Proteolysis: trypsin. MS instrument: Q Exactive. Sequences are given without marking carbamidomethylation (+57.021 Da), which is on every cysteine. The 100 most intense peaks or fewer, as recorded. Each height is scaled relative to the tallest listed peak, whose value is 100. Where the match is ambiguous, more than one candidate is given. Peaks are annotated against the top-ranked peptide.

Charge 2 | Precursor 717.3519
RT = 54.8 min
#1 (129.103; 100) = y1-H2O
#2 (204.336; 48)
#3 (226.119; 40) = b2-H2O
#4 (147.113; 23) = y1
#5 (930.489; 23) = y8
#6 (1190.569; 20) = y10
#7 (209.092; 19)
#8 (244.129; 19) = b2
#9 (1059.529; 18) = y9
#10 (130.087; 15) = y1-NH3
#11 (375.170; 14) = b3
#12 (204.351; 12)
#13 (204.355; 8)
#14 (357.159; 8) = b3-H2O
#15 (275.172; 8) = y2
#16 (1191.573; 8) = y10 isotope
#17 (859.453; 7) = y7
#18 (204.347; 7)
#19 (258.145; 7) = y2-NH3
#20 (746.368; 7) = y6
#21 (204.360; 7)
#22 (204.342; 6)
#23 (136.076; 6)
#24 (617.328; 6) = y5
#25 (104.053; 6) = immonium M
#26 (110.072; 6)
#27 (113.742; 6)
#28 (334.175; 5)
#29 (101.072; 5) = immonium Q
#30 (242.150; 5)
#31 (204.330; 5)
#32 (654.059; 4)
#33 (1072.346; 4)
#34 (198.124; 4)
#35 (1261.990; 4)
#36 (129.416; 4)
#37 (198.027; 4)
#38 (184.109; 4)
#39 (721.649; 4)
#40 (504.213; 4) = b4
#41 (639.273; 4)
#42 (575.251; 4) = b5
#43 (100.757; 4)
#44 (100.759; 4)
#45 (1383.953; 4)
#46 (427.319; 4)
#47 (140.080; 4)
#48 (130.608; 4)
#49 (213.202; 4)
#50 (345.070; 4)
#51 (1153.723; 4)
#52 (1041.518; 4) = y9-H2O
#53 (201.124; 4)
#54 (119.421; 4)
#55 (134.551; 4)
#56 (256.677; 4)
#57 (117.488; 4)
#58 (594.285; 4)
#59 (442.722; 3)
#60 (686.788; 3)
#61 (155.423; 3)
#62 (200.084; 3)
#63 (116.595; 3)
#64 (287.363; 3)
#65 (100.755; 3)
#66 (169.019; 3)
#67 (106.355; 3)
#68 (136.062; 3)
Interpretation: DKMEALENDLQK
Estimated confidence: very high
PTMs: none; Molecular formula: C59H100N16O23S; Mass error: +1.7 ppm; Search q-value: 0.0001; Order taken from the database: D1-K2, N8-L10